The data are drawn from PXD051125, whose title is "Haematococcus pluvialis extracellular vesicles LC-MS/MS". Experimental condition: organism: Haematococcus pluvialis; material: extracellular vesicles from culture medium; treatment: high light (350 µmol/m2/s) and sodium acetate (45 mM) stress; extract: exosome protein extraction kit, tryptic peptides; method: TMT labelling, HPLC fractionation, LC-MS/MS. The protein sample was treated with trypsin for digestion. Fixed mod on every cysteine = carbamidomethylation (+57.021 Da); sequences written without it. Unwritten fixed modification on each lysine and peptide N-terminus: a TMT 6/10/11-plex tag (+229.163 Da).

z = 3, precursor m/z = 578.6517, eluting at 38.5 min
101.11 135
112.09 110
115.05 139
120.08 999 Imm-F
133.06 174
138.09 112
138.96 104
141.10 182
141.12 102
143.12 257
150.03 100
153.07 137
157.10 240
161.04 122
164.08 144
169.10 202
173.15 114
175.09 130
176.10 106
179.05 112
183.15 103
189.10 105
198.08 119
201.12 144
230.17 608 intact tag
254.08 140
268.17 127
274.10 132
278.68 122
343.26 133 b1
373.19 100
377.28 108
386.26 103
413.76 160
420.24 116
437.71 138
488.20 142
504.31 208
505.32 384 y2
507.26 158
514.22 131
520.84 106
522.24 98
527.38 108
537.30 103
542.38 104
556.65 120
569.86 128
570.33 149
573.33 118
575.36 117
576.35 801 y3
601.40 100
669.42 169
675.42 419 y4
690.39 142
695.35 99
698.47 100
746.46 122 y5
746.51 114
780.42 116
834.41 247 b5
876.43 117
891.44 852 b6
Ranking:
- LDNFDGPAVAEK - 99%
Monoisotopic mass: 1732.9401 Da; Mass error: -4.0 ppm; Bonds covered: 7 of 11; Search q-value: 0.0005; From protein: Clathrin heavy chain (HaLaN_25106, A0A699ZW24); Neutral mass: 1732.933 Da; Residues the ladder does not order: D2-D5, E11-K12